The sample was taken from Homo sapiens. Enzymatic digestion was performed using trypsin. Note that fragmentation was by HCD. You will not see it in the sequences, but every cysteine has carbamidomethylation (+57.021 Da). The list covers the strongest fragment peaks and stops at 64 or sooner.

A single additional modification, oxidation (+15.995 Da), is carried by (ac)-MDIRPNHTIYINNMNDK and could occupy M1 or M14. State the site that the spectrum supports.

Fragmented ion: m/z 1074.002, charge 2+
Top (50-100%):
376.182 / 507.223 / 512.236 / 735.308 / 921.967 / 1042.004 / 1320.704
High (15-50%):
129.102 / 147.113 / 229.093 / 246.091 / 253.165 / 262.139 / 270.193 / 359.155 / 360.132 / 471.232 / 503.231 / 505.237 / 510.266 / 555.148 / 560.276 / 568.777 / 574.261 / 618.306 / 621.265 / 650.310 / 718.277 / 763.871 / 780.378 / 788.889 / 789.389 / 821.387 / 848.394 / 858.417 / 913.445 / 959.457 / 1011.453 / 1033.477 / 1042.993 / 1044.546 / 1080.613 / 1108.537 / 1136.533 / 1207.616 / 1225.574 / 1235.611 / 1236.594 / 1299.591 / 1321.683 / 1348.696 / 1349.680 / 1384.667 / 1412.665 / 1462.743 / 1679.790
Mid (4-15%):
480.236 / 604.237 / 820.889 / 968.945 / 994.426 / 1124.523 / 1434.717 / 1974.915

The modification must be on M1, not on M14, to fit y4 at 507.223, y6 at 735.308 and y15^2 at 921.967. So it is M1: (ac)-M(ox)DIRPNHTIYINNMNDK.

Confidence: very strong, 99%
Assigned peaks: y1 = 147.113 | y2 = 262.139 | y3 = 376.182 | y4 = 507.223 | y5 = 621.265 | y6 = 735.308 | y7 = 848.394 | y8 = 1011.453 | y10 = 1225.574 | y15^2 = 921.967 | b4 = 574.261 | b8^2 = 512.236 | b9^2 = 568.777 | b10^2 = 650.310 | b12^2 = 763.871 | b13^2 = 820.889 | y1-H2O = 129.102 | y3-NH3 = 359.155 | y5-NH3 = 604.237 | y6-NH3 = 718.277 | y8-NH3 = 994.426 | y15-NH3^2 = 913.445 | b4-CH4SO = 510.266 | b7-CH4SO = 858.417 | b8-H2O^2 = 503.231 | b10-CH4SO = 1235.611 | b11-CH4SO = 1348.696 | b12-CH4SO = 1462.743 | parent-CH4SO^2 = 1042.004 | int. NN = 229.093 | int. NM = 246.091 | int. IR = 270.193 | int. NNM = 360.132 | int. YINN = 505.237 | b13^2 M+1 = 821.387